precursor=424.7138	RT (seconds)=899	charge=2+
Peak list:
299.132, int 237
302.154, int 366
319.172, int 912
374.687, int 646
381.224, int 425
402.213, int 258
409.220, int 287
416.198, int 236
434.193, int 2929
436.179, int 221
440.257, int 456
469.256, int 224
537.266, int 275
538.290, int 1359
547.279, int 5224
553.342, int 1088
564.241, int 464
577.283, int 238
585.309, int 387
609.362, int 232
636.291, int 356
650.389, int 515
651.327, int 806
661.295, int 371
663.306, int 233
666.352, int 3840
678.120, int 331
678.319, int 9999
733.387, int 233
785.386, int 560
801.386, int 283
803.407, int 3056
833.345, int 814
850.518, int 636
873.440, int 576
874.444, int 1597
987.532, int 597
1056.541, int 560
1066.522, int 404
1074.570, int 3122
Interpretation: GIMIDSGR
Certainty: confident
Other possibilities: none close
Modified residues: none
Molecular formula: C34H61N11O12S
Error: -10.8 ppm
Cleavages seen: 4 of 7
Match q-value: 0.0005
Species: Periconia digitata
What each peak is: b3 = 302.154, y3 = 319.172, prec-NH3++ = 416.198, y4 = 434.193, y5 = 547.279, y6-NH3 = 661.295, y6 = 678.319
Probable second peptide in the scan: SLSLAHQTYVR, 3+, precursor 425.56. Ions: y5 = 666.352, y6 = 803.407, y7 = 874.444, y8 = 987.532

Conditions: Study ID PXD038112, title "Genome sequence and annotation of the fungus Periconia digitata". organism=Periconia digitata. Experimental condition: strain: Y3 (CNCM I-4278); material: mycelium. Protease: trypsin. Tandem mass spectra were obtained on timsTOF Pro.